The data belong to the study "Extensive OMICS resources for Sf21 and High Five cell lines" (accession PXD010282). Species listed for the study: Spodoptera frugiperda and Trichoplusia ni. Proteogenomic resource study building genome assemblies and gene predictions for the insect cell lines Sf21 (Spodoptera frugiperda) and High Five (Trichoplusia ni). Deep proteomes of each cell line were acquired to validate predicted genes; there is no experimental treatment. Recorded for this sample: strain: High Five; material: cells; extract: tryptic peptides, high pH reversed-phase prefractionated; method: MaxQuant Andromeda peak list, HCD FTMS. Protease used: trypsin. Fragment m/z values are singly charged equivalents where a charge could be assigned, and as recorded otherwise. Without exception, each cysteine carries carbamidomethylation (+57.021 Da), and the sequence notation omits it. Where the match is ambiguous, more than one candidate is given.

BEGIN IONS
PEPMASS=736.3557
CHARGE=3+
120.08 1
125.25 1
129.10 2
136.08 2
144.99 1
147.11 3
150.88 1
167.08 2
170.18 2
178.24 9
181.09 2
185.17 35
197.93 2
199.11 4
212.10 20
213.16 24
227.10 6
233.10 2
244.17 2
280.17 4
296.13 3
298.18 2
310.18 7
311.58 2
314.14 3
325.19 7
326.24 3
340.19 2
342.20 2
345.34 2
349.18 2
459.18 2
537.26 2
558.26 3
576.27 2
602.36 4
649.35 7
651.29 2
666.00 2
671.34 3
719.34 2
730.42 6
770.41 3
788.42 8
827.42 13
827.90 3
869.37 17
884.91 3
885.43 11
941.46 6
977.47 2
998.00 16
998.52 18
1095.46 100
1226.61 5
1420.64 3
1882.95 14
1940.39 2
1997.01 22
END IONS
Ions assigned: 147.11 y1 +K, 349.18 y3 +SD, 537.26 y5 +TS, 651.29 y6 +N, 869.37 y8 +SM, 1095.46 y10 +PE, 213.16 b2 +IV, 788.42 b7, 129.10 y1-H2O, 671.34 b6-H2O, 770.41 b7-H2O, 185.17 a2, 199.11 int. PT, 212.10 int. PN, 227.10 int. PE, 280.17 int. PTV-H2O, 296.13 int. DPT-H2O, 298.18 int. PTV, 314.14 int. DPT, 325.19 int. PNI, 340.19 int. IPE, 136.08 immonium Y
Best match: IVYDPTVPNIPESMNTSSDK
Certainty: 0.90
Modified residues: none
Elemental formula: C95H151N23O35S
Theoretical neutral mass: 2206.0464 Da
Intensity explained: 57%
Bond coverage: 8 of 19
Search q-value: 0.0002
Protein: RING-type E3 ubiquitin transferase (LOC113504135, A0A7E5WMW4)
Observed mass: 2206.045 Da